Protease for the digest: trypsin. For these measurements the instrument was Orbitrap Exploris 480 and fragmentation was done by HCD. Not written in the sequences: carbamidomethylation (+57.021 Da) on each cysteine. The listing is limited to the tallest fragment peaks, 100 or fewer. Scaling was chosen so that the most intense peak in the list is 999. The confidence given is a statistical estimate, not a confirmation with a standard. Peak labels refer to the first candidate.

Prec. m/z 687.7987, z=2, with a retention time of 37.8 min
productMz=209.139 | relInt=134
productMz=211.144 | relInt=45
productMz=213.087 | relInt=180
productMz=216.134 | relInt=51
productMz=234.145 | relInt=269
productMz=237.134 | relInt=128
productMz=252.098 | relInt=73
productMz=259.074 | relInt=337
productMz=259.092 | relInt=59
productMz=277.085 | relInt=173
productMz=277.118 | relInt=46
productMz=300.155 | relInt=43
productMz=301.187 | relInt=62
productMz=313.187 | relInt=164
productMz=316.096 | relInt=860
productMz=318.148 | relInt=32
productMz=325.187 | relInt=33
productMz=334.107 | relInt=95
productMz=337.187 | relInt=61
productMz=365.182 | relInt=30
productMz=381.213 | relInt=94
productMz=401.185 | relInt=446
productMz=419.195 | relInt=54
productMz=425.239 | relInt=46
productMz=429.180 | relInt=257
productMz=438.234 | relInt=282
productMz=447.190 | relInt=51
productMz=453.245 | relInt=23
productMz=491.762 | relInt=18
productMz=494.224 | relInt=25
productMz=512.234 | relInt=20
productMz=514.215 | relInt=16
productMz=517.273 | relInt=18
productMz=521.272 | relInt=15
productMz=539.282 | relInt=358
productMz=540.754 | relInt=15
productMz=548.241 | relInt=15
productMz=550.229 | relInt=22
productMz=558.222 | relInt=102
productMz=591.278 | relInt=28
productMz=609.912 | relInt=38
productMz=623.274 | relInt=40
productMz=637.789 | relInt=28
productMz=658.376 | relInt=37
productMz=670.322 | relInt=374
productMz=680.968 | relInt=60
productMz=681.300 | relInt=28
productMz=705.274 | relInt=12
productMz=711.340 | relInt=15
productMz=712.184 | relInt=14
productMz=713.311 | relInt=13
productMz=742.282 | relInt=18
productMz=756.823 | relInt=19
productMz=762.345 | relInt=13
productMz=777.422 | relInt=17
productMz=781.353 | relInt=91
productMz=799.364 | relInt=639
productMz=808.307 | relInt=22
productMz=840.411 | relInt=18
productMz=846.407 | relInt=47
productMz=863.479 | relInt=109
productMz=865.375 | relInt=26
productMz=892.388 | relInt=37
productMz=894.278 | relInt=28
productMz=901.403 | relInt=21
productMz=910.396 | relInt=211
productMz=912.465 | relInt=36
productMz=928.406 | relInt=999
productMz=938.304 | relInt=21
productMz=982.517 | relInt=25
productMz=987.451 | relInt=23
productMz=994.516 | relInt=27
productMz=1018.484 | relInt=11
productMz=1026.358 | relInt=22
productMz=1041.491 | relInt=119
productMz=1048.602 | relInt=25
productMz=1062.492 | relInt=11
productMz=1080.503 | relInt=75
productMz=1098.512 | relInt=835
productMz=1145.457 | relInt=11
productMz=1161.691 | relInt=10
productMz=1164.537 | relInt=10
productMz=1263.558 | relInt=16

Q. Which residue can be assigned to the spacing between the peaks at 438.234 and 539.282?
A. Subtraction gives 101.048, which matches the residue mass of threonine (T) (101.048).

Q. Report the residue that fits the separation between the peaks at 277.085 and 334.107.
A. The interval measures 57.022 and matches glycine (G), residue mass 57.021.

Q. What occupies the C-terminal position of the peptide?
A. Lysine (K).

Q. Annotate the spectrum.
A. 234.145 y2 +SK; 381.213 y3 +F; 438.234 y4 +G; 539.282 y5 +T; 670.322 y6 +M; 799.364 y7 +E; 928.406 y8 +Q(deam); 1041.491 y9 +L; 1098.512 y10 +G; 623.274 y11^2 +M(ox); 277.085 b2 +EM(ox); 334.107 b3 +G; 447.190 b4 +L; 705.274 b6 +Q(deam)E; 216.134 y2-H2O; 521.272 y5-H2O; 781.353 y7-H2O; 910.396 y8-H2O; 1080.503 y10-H2O; 540.754 y10-H2O^2; 591.278 y11-CH4SO^2; 213.087 b2-CH4SO; 259.074 b2-H2O; 316.096 b3-H2O; 429.180 b4-H2O; 512.234 b5-CH4SO; 558.222 b5-H2O; 419.195 a4; 259.092 internal Q(deam)E; 300.155 internal GLQ(deam); 318.148 internal M(ox)GL

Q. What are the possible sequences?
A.
1. EM(ox)GLQ(deam)EMTGFSK, probability 99%

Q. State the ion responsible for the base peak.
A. m/z 928.406 is due to y8, that is, the last 8 residues (QEMTGFSK), charge 1+.

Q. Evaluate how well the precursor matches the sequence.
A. We calculate m/z 687.7994, so the error is -1.1 ppm.

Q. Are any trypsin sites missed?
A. The peptide contains none.

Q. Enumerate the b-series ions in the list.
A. b2, b3, b4 and b6.